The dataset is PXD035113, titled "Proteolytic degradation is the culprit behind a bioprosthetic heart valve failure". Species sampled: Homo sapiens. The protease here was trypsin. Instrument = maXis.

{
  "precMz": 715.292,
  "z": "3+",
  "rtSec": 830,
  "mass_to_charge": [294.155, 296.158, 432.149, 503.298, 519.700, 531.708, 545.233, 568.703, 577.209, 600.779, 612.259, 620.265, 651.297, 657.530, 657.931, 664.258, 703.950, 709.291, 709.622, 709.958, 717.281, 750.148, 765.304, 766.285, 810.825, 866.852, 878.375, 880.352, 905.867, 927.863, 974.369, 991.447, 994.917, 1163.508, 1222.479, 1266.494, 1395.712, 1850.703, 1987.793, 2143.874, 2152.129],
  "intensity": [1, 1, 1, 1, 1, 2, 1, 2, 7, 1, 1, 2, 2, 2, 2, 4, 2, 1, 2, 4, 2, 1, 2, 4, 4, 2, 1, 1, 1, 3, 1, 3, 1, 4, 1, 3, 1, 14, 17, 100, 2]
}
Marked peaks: {"878.375": "y7", "991.447": "y8 +L", "1163.508": "y10 +GD", "1850.703": "y15", "294.155": "b2 +VH(cam)", "519.700": "b8(2+)", "577.209": "b9(2+) +D", "1266.494": "b10 +L", "927.863": "b15(2+)", "545.233": "y9-NH3(2+)", "709.291": "p-H2O(3+)", "709.622": "p-NH3(3+)", "709.958": "p-NH3(3+) isotope"}
Possible sequences:
1. VH(cam)TEC(cam)C(cam)HGDLLEC(cam)ADDR - 50%
2. (cam)-VHTEC(cam)C(cam)HGDLLEC(cam)ADDR - 35%
Protein: Albumin (ALB, P02768)
Residues: 265-281
Protein's organism: Homo sapiens
Precursor neutral mass: 2142.854 Da